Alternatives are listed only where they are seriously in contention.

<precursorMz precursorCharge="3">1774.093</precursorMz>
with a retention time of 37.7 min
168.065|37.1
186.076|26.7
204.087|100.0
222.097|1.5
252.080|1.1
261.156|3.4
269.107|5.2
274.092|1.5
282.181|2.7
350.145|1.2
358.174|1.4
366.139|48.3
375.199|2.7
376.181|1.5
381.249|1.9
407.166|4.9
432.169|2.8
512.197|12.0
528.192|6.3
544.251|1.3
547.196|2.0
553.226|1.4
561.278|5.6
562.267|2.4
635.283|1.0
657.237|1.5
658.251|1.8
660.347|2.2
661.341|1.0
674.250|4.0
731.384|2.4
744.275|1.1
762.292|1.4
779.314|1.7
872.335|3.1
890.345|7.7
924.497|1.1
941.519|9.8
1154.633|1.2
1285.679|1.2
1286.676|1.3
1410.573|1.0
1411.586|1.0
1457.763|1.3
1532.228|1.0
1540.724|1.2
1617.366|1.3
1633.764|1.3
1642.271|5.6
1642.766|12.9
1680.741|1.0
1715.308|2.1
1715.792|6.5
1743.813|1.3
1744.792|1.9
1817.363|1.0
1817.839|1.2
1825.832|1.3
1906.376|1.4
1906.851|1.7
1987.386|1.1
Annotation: 261.156 is y3 +GGK | 375.199 is y4 +N | 561.278 is y5 +W | 660.347 is y6 +V | 731.384 is y7 +A | 941.519 is y9 +PI | 1154.633 is y11 +NV | 1285.679 is y12 +M | 1457.763 is y14 +TA | 269.107 is b2 +MH | 432.169 is b3 +Y | 547.196 is b4 +D | 762.292 is b6 +QS | 890.345 is b7 +Q | 1410.573 is b11 | 358.174 is y4-NH3 | 544.251 is y5-NH3 | 924.497 is y9-NH3 | 744.275 is b6-H2O | 872.335 is b7-H2O | 168.065 is HexNAc-2H2O | 186.076 is HexNAc-H2O | 204.087 is HexNAc | 366.139 is HexHexNAc | 512.197 is HexHexNAcFuc | 528.192 is Hex2HexNAc | 1540.724 is Y0 2+ | 1642.271 is Y1 2+ | 1743.813 is Y2 2+ | 282.181 is int. PIA | 381.249 is int. VPIA | 635.283 is int. PPYYN | 1286.676 is y12 M+1 | 1411.586 is b11 M+1 | 1642.766 is Y1 2+ M+1
Suggested sequence: MHYDQSQPPYYNVTAMNVPIAVWNGGK, glycosylated (about 2239 Da of glycan, composition uncertain), taking the precursor as the M+1 isotope peak
Estimated probability: 90%
Precursor neutral mass: 5319.257 Da

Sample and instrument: Enzymatic digestion was performed using trypsin. Precursor fragmentation: HCD.